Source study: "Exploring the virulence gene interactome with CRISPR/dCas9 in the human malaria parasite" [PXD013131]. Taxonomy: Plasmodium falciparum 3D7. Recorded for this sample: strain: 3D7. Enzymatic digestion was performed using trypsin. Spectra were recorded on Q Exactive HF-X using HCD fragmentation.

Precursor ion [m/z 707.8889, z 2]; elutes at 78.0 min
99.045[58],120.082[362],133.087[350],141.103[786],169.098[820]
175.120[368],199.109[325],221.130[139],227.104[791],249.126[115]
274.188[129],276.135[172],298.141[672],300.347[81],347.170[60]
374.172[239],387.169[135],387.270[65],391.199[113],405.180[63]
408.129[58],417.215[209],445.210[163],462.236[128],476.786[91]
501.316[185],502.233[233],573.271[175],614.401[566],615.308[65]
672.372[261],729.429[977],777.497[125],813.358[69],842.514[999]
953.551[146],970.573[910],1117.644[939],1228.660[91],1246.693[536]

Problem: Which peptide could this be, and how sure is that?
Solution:
  APEFQIDLNIVR | near certain

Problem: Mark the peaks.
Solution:
- 120.08: immonium F
- 141.10: a2
- 169.10: b2
- 175.12: y1
- 199.11: int(PE-CO)
- 227.10: int(PE)
- 274.19: y2
- 276.14: int(FQ)
- 298.14: b3
- 374.17: int(PEF)
- 387.17: int(EFQ-H2O)
- 387.27: y3
- 405.18: int(EFQ)
- 417.22: a4
- 445.21: b4
- 476.79: y8-H2O^2+
- 501.32: y4
- 502.23: int(PEFQ)
- 573.27: b5
- 614.40: y5
- 672.37: y11^2+
- 729.43: y6
- 842.51: y7
- 953.55: y8-NH3
- 970.57: y8
- 1117.64: y9
- 1246.69: y10

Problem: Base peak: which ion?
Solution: m/z 842.514 is assigned as y7, that is, the last 7 residues (IDLNIVR), charge 1+.